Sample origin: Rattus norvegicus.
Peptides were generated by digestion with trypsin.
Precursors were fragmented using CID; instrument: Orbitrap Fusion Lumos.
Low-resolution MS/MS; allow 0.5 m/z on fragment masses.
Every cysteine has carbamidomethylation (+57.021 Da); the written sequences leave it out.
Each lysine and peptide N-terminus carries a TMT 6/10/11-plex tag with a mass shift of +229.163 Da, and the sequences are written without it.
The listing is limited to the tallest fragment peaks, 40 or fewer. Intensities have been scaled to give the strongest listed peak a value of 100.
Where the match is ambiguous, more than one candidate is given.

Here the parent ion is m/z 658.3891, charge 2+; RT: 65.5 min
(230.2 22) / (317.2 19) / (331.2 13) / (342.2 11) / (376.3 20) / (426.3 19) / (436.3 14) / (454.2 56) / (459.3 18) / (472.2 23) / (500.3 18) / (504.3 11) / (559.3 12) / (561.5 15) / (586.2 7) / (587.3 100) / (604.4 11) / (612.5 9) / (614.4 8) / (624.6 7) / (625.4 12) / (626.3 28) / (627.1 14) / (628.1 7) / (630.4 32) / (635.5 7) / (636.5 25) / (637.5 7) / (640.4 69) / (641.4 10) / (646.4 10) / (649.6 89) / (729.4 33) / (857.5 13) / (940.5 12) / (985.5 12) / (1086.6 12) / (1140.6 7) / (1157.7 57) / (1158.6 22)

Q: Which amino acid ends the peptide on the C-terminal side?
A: Lysine, written K.

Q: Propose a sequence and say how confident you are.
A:
1. TQQAPGQK (99%)

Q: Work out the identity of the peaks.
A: 331.2 -> b1; 376.3 -> y1; 459.3 -> b2; 504.3 -> y2; 559.3 -> a3; 561.5 -> y3; 587.3 -> b3; 630.4 -> a4; 640.4 -> b4-H2O; 641.4 -> b4-H2O M+1; 649.6 -> prec-H2O 2+; 729.4 -> y5; 857.5 -> y6; 940.5 -> b7; 985.5 -> y7

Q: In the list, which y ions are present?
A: y1, y2, y3, y5, y6 and y7.